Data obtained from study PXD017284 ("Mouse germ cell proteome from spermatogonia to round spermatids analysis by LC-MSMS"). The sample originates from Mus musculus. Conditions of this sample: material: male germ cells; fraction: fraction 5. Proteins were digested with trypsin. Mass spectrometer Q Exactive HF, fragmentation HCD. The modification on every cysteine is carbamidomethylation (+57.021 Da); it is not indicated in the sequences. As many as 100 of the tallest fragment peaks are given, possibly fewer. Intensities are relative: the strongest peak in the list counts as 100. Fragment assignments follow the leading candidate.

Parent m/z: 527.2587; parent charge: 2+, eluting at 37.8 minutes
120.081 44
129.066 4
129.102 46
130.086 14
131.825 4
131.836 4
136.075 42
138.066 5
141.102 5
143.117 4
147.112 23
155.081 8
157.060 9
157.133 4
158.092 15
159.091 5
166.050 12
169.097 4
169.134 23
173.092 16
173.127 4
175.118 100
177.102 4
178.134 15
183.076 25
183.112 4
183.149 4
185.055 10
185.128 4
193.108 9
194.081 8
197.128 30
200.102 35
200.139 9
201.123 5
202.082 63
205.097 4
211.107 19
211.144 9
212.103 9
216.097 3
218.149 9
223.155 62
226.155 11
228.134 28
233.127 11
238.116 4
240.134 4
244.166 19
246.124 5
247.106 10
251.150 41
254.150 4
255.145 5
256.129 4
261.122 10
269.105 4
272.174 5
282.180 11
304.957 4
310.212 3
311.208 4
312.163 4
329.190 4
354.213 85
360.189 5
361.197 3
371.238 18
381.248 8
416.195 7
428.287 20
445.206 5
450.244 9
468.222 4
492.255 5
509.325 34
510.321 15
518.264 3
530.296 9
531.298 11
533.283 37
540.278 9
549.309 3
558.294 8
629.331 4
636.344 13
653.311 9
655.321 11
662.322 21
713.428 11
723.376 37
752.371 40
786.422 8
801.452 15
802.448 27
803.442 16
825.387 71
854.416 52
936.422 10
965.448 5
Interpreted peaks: 175.118 y1 +R, 450.244 y3 +FQ, 549.309 y4 +V, 636.344 y5 +S, 723.376 y6 +S, 854.416 y7 +M, 200.102 b2 +AQ, 158.092 y1-NH3, 531.298 y4-H2O, 965.448 y8-NH3, 183.076 b2-NH3, 120.081 imm F
Assignment: AQMSSVFQR (99%)
PTMs: none | Formula: C44H72N14O14S | Monoisotopic mass: 1052.5073 Da | Precursor mass error: -4.2 ppm | Bonds covered: 6 of 8 | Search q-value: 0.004 | Source protein: Exportin-4 (Xpo4, Q9ESJ0) | Residues: 217-225 | Observed mass: 1052.503 Da | Specificity: one end was not made by the enzyme | Order not shown by the fragments: A1-Q2, F7-Q8